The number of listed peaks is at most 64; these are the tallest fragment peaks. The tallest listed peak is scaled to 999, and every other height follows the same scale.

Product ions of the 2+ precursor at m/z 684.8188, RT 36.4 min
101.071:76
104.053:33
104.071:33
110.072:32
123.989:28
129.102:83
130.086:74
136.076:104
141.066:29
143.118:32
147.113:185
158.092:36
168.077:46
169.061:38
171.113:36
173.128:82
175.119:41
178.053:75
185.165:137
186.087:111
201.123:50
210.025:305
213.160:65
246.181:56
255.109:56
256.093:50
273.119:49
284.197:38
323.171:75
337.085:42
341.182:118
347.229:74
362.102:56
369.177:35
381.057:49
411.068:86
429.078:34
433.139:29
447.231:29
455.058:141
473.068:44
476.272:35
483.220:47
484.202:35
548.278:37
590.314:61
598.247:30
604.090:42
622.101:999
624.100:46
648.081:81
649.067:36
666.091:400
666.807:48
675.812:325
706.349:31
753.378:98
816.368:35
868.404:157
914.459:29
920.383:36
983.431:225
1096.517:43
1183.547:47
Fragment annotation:
  675.81 parent-H2O++
  983.43 y8+
  147.11 y1+
  868.40 y7+
  186.09 b2+
  136.08 imm Y
  753.38 y6+
  129.10 y1-H2O+
  101.07 a1+
  347.23 y3+
  130.09 y1-NH3+
  590.31 y5+
  246.18 y2+
  255.11 b3-H2O+
  256.09 b3-NH3+
  273.12 b3+
  483.22 b5-H2O+
  1183.55 y10+
  168.08 b2-H2O+
  1096.52 y9+
  169.06 b2-NH3+
  158.09 a2+
  476.27 y4+
  369.18 b4-NH3+
  484.20 b5-NH3+
  598.25 b6-H2O+
Best hit: QGSLDDYNETVK
Conf.: very high
Modified residues: none
Elemental formula: C57H89N15O24
Theoretical neutral mass: 1367.6205 Da
Mass error: +1.9 ppm
Matched intensity: 38%
Bond coverage: 10 of 11
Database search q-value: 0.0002
Protein: aldehyde dehydrogenase (NAD(+)) (PLOB_00000867, A0ABN8N4F6)
Protein positions: 85-96
Protein's organism: Porites lobata
Residues whose order the peaks leave open: Q1-G2

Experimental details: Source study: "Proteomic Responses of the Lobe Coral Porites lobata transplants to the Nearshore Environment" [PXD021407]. Species: Porites lobata. The sample: material: coral fragment; extract: host S9 post-mitochondrial protein fraction, tryptic digest. The protease here was trypsin. Note that the data were acquired on Q Exactive with HCD fragmentation.